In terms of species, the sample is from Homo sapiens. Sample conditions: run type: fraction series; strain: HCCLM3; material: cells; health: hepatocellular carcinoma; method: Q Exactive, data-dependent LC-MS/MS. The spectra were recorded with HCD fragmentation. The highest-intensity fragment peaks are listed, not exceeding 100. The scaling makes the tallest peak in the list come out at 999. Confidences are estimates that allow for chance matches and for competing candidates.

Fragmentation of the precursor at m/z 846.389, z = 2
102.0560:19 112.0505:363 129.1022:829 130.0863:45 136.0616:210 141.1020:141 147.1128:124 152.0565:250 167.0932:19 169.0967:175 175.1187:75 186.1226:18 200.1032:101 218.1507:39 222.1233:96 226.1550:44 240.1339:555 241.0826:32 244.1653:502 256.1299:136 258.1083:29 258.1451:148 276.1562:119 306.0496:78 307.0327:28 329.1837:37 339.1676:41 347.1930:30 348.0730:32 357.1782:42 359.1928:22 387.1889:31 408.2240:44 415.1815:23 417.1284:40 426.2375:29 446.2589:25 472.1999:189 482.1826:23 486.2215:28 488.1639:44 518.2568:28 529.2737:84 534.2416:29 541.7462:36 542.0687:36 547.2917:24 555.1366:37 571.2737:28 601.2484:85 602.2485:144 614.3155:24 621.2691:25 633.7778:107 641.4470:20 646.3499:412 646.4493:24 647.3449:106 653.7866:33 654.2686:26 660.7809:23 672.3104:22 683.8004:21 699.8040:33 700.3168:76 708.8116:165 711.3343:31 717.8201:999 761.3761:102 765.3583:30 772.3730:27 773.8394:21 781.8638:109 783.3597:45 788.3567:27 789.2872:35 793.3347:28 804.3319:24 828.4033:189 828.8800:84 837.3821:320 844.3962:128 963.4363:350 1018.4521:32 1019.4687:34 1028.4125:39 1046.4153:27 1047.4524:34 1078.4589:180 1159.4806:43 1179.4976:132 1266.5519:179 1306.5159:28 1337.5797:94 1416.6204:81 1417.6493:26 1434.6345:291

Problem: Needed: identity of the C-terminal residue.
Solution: It is lysine (K).

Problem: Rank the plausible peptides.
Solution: EKPASTN[Deamidated]SDDVRDEK
Estimated confidence: almost certain
Competing matches: n/a

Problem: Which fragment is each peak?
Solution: a1 at 102.0560, y1-H2O at 129.1022, y1-NH3 at 130.0863, internal PA-CO at 141.1020, y1 at 147.1128, internal PA at 169.0967, internal KP at 226.1550, b2-H2O at 240.1339, internal PAS at 256.1299, b2 at 258.1451, y2 at 276.1562, internal PAST at 357.1782, b4-H2O at 408.2240, b4 at 426.2375, internal PASTN[Deamidated] at 472.1999, y4-H2O at 529.2737, y4 at 547.2917, b6 at 614.3155, y11 2+ at 633.7778, y5 at 646.3499, y12-NH3 2+ at 660.7809, b13-H2O 2+ at 699.8040, b13 2+ at 708.8116, b7-H2O at 711.3343, y13 2+ at 717.8201, y6 at 761.3761, y14 2+ at 781.8638, parent-H2O 2+ at 837.3821, y8 at 963.4363, b10-H2O at 1028.4125, b10 at 1046.4153, y9 at 1078.4589, y10 at 1179.4976, y11 at 1266.5519, y12 at 1337.5797, b13 at 1416.6204, y13 at 1434.6345

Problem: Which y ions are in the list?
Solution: y1, y2, y4, y5, y6, y8, y9, y10, y11, y12, y13 and y14.